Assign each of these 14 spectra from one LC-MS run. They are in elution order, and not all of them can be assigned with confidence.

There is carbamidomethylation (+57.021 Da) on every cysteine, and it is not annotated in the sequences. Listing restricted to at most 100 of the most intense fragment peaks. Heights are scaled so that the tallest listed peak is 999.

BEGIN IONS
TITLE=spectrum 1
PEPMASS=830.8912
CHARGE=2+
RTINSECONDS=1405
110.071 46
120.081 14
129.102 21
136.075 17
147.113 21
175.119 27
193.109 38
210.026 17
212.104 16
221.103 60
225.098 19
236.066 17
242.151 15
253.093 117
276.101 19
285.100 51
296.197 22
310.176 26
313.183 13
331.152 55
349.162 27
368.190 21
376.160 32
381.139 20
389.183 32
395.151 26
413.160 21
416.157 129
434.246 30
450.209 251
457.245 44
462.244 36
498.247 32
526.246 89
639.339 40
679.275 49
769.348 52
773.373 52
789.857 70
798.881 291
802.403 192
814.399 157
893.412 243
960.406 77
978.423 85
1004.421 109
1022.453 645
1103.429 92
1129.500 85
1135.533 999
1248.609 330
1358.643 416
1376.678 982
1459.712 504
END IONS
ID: HM[Oxidation]QIIETINDGW[Dioxidation]R
Estimated probability: 90%
Ion assignments: 1135.53 is y9; 1376.68 is y11; 1022.45 is y8; 1459.71 is y12-CH4SO; 1248.61 is y10; 450.21 is y3; 893.41 is y7; 526.25 is b4; 221.10 is b2-CH4SO; 285.10 is b2; 679.28 is y5; 110.07 is H immonium; 462.24 is b4-CH4SO; 498.25 is a4; 376.16 is y2-NH3; 389.18 is int M[Oxidation]QI; 349.16 is b3-CH4SO; 175.12 is y1; 395.15 is b3-H2O; 413.16 is b3; 276.10 is int M[Oxidation]Q; 242.15 is int QI

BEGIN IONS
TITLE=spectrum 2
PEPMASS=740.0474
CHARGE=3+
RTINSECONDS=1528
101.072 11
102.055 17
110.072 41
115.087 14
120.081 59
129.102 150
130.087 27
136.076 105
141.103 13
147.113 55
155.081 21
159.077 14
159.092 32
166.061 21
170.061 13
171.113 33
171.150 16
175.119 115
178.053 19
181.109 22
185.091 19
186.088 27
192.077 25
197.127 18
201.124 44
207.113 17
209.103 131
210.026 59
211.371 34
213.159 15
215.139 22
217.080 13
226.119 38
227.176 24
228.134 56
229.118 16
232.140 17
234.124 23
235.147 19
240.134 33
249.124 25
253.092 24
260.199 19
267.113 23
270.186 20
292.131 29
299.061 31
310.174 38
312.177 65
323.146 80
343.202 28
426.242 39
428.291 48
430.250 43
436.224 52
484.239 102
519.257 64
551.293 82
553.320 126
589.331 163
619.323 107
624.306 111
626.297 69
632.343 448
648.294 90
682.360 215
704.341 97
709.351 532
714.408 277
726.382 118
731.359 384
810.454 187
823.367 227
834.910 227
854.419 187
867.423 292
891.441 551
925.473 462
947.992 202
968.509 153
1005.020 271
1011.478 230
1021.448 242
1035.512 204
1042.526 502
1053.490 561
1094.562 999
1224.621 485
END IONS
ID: AHNLLSEEVEGLDKEQIHR via the M+1 peak
Estimated probability: 99%
Ion assignments: 891.44 is y15^2; 1224.62 is y10; 925.47 is y7; 1005.02 is y17^2; 834.91 is y14^2; 682.36 is y5; 947.99 is y16^2; 810.45 is y6; 209.10 is b2; 553.32 is y4; 175.12 is y1; 619.32 is b6-NH3; 704.34 is b13^2; 323.15 is b3; 312.18 is y2; 436.22 is b4; 110.07 is H immonium; 181.11 is a2; 102.06 is E immonium; 101.07 is Q immonium

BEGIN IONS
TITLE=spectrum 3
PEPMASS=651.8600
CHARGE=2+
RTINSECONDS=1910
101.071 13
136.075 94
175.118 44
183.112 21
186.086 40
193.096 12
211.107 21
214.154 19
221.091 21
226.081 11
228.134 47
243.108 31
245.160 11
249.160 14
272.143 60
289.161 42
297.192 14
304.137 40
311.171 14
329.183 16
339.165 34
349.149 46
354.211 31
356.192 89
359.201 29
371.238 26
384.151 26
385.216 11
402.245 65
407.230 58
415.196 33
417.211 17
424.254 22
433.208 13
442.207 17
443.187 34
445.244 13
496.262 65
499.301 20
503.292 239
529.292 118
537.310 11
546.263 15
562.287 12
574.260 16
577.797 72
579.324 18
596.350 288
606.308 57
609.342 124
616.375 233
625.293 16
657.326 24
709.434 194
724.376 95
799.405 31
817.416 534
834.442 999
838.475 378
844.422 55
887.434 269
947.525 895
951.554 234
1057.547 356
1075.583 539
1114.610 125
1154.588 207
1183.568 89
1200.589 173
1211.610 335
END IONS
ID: ANYLELPQPVR via the M+3 peak
Estimated probability: 99%
Ion assignments: 838.48 is y7; 596.35 is y5; 951.55 is y8; 709.43 is y6; 1114.61 is y9; 136.08 is Y immonium; 349.15 is b3; 175.12 is y1; 186.09 is b2; 354.21 is y3-NH3; 371.24 is y3; 499.30 is y4; 579.32 is y5-NH3; 101.07 is Q immonium

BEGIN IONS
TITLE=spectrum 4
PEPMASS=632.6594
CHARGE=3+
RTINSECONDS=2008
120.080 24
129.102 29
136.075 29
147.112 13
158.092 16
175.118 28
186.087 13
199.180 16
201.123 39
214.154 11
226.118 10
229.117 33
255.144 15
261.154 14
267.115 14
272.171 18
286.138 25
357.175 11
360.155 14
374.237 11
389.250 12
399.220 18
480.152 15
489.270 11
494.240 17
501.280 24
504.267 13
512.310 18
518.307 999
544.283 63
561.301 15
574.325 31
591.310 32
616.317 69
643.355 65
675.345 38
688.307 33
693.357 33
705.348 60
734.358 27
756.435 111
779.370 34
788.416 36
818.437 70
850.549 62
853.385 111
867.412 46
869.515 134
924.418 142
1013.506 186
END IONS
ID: KGFQIPTASM[Oxidation]LNSDLTR via the M+1 peak
Estimated probability: 85%
Ion assignments: 818.44 is y7; 705.35 is y6; 591.31 is y5; 574.33 is b5; 175.12 is y1; 120.08 is F immonium; 158.09 is y1-NH3; 389.25 is y3

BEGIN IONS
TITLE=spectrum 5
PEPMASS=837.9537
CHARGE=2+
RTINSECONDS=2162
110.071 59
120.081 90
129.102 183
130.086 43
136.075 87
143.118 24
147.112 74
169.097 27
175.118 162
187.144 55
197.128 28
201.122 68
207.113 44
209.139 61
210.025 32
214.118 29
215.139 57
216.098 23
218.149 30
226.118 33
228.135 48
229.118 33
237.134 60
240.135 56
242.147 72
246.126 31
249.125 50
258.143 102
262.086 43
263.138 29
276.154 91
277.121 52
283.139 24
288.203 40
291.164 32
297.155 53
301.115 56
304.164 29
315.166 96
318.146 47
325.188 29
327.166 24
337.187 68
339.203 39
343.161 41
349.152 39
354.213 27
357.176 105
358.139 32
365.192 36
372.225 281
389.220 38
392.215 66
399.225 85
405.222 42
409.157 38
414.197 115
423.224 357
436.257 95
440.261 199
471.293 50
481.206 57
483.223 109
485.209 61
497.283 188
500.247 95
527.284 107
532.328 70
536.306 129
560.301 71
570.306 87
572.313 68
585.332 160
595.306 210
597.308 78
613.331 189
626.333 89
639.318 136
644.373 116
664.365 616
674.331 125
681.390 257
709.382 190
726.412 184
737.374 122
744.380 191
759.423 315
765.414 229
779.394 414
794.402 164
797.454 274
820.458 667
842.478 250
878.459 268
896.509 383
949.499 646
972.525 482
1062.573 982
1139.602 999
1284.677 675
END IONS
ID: KAN[Deamidated]GQILAVNEIFEK
Estimated probability: 90%
Ion assignments: 1139.60 is b11; 1062.57 is y9; 949.50 is y8; 779.39 is y6; 896.51 is b9; 423.22 is y3; 797.45 is b8; 878.46 is y7; 709.38 is b7-NH3; 613.33 is b6; 726.41 is b7; 129.10 is y1-H2O; 585.33 is a6; 536.31 is y4; 414.20 is int N[Deamidated]GQI; 483.22 is b5-NH3; 357.18 is int NEI; 258.14 is y2-H2O; 315.17 is b3; 500.25 is b5; 276.15 is y2; 120.08 is F immonium; 570.31 is b11^2; 399.23 is b8^2; 147.11 is y1; 242.15 is int QI; 301.12 is int N[Deamidated]GQ; 297.16 is b3-H2O; 130.09 is y1-NH3; 343.16 is int VNE; 214.12 is int VN

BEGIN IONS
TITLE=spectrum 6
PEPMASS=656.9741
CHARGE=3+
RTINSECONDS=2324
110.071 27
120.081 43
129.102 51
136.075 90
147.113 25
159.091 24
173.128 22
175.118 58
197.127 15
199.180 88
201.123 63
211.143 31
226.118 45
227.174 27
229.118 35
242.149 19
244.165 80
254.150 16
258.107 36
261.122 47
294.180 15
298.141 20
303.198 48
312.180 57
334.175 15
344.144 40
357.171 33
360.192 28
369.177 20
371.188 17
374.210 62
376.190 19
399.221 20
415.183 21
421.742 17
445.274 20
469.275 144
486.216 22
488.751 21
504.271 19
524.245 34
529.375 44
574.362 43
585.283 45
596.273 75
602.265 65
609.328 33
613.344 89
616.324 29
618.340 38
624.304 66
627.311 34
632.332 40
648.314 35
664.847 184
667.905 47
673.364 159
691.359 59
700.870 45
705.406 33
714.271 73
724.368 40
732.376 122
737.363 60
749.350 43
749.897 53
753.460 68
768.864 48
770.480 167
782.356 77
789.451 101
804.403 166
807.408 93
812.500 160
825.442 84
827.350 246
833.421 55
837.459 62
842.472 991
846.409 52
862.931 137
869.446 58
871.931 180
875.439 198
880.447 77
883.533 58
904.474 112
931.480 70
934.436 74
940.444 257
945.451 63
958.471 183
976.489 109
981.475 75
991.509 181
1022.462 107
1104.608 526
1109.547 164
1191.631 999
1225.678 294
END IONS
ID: AADLDVCTVM[Oxidation]AMGFPQPK via the M+2 peak
Estimated probability: 90%
Ion assignments: 875.44 is y8; 958.47 is y9-CH4SO; 804.40 is y7; 673.36 is y6; 469.28 is y4; 1022.46 is y9; 244.17 is y2; 129.10 is y1-H2O; 585.28 is b6; 120.08 is F immonium; 258.11 is b3; 147.11 is y1; 486.22 is b5; 371.19 is b4

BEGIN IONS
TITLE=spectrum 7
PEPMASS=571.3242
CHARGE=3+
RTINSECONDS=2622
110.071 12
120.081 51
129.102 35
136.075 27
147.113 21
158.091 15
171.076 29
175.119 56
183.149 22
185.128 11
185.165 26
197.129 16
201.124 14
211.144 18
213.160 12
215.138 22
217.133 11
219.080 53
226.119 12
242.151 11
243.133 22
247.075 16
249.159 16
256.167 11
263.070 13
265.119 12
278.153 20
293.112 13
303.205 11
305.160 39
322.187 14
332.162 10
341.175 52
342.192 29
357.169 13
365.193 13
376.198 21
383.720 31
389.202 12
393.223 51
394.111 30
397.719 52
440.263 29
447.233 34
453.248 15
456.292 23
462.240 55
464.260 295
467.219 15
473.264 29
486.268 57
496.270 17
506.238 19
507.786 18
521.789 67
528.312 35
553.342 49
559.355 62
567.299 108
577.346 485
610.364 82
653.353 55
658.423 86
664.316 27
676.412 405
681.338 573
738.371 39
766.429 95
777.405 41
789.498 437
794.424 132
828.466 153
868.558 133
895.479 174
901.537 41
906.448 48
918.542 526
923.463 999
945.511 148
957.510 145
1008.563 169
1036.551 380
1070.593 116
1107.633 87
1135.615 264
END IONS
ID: unknown

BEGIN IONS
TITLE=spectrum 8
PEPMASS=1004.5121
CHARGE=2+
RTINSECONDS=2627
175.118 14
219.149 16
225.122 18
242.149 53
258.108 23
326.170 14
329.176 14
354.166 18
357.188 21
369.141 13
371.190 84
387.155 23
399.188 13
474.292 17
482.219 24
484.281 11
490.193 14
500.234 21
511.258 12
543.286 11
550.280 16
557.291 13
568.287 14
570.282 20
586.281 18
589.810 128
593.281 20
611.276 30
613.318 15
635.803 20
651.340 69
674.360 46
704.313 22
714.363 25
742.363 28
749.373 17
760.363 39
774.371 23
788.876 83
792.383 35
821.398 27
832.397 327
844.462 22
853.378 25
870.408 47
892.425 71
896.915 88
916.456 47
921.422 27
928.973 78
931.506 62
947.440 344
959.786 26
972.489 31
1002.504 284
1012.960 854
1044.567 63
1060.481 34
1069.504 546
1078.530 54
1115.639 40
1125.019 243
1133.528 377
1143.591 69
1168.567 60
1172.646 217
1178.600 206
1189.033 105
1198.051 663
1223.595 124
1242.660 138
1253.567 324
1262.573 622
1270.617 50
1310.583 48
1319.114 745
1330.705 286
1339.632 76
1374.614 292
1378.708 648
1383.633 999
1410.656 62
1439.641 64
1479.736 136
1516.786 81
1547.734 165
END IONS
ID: LTDCWSAGALSLQEVEVK via the M+2 peak
Estimated probability: 40%
Ion assignments: 1330.71 is y13; 1172.65 is y11; 1516.79 is y14; 1044.57 is y9; 931.51 is y8; 1115.64 is y10; 714.36 is y6-NH3; 844.46 is y7; 474.29 is y4; 490.19 is b4

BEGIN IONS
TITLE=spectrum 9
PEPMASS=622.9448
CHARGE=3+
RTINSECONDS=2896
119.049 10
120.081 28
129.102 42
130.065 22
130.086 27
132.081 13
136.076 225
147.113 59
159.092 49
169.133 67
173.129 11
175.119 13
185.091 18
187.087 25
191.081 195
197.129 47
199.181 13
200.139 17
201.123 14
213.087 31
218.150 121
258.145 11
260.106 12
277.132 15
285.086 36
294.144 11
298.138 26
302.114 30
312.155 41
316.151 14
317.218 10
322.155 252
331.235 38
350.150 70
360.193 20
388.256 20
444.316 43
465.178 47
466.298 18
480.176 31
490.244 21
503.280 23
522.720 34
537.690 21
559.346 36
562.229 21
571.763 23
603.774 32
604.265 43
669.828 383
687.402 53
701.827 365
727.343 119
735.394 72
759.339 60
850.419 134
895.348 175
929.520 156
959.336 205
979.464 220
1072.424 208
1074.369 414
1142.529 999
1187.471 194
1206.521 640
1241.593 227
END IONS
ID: YWDPVYEDAM[Oxidation]DLIAK plus a sodium ion in place of a proton (+21.982 Da), site not determined
Estimated probability: 90%
Ion assignments: 1142.53 is y10-CH4SO; 1206.52 is y10; 669.83 is y12-CH4SO^2; 701.83 is y12^2; 322.16 is a2; 136.08 is Y immonium; 979.46 is y9-CH4SO; 218.15 is y2; 727.34 is y13-CH4SO^2; 350.15 is b2; 759.34 is y13^2; 147.11 is y1; 159.09 is W immonium; 465.18 is b3; 444.32 is y4; 129.10 is y1-H2O; 312.16 is int DPV; 331.24 is y3; 559.35 is y5; 603.77 is y10^2; 130.09 is y1-NH3; 562.23 is b4; 360.19 is int PVY; 200.14 is y2-H2O; 201.12 is y2-NH3

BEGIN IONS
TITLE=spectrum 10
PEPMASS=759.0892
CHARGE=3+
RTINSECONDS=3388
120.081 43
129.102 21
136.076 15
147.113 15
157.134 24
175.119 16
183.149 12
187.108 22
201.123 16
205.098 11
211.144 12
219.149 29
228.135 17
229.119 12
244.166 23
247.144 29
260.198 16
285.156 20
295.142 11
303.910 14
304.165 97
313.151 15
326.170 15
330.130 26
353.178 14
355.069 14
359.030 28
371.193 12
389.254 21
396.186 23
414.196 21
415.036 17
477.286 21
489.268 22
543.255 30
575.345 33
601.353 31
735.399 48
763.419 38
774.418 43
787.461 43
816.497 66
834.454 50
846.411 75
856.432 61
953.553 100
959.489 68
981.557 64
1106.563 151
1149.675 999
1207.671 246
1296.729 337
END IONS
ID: VFGLPSQTFFPVHSAVLSALR via the M+2 peak
Estimated probability: 90%
Ion assignments: 1149.68 is y11; 1296.73 is y12; 1106.56 is b10-H2O; 953.55 is y9; 304.17 is b3; 959.49 is b9-H2O; 816.50 is y8; 120.08 is F immonium; 575.35 is y11^2; 247.14 is b2; 219.15 is a2; 414.20 is int PSQT; 477.29 is y9^2; 201.12 is int LS; 175.12 is y1; 313.15 is int PSQ; 211.14 is int LP; 183.15 is int LP-CO; 295.14 is int FF; 205.10 is int FG

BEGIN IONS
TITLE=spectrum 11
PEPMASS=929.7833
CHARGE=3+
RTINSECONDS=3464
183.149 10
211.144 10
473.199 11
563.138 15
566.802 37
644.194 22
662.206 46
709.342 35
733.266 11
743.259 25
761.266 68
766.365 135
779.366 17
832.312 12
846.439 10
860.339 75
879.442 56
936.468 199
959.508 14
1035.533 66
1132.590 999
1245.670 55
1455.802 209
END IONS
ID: N[Deamidated]GDCDVVVAGGSEAPIIPVGLGGFVACR
Estimated probability: 85%
Ion assignments: 1132.59 is y11; 1455.80 is y14; 936.47 is y9; 766.37 is y7; 860.34 is b8; 761.27 is b7; 1035.53 is y10; 879.44 is y8; 1245.67 is y12; 662.21 is b6; 566.80 is y11^2; 709.34 is y6; 743.26 is b7-H2O; 644.19 is b6-H2O; 563.14 is b5; 183.15 is int PI-CO; 211.14 is int PI

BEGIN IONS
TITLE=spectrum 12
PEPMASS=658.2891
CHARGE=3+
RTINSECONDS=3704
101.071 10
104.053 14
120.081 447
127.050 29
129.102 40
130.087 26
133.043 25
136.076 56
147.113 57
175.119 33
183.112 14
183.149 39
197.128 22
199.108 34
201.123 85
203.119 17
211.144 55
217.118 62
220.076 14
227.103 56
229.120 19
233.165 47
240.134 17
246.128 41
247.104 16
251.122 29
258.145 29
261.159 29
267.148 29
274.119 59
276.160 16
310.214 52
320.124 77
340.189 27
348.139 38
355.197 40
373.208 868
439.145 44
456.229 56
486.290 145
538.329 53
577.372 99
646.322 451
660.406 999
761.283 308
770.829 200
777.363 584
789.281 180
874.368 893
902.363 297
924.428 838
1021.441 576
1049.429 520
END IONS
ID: no peptide assigned

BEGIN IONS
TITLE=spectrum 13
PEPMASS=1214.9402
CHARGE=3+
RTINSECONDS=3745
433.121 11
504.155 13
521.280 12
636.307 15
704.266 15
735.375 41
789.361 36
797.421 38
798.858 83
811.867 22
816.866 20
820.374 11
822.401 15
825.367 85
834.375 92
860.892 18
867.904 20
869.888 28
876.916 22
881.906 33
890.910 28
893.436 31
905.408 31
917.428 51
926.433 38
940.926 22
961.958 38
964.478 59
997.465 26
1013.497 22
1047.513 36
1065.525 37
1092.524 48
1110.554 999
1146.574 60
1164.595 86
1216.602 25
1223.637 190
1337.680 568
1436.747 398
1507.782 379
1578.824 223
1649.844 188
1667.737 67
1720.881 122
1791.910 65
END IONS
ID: SVSYGGLASPAGSEFGRSVGGIWVLENGSGLDFRGR via the M+1 peak
Estimated probability: 30%
Not ruled out: GVGLGVALCFYGLEEKADAIIDQM[Oxidation]TQDQDPTIR via the M+3 peak (confidence 10%)
Ion assignments, assuming the first: 964.48 is y9; 735.38 is b8; 1047.51 is b12; 822.40 is b9

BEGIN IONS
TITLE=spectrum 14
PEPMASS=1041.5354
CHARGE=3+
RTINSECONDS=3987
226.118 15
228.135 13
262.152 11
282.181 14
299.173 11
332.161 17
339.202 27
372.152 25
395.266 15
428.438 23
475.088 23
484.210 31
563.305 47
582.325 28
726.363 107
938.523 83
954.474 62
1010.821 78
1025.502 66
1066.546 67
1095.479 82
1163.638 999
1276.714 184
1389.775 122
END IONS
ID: LANYSDDLAEAVVQNEILPQLVYSLSEK via the M+1 peak
Estimated probability: 80%
Not ruled out: LANYSDDLAEAVVQN[Deamidated]EILPQLVYSLSEK (confidence 5%)
Ion assignments, assuming the first: 1163.64 is y10; 1276.71 is y11; 1389.78 is y12; 726.36 is y6; 938.52 is y8; 563.31 is y5; 582.33 is y10^2; 339.20 is int LPQ; 372.15 is int QNE; 226.12 is int PQ; 228.14 is int VQ; 299.17 is b3

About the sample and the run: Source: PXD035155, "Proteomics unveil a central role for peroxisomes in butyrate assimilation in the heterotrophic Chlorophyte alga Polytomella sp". Species of origin: Polytomella sp. SAG 198.80. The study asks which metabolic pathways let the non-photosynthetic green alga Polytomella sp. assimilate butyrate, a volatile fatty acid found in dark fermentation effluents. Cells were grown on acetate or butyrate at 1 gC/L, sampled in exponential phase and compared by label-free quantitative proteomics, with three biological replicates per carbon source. The sample was digested using trypsin. MS used: Q Exactive HF.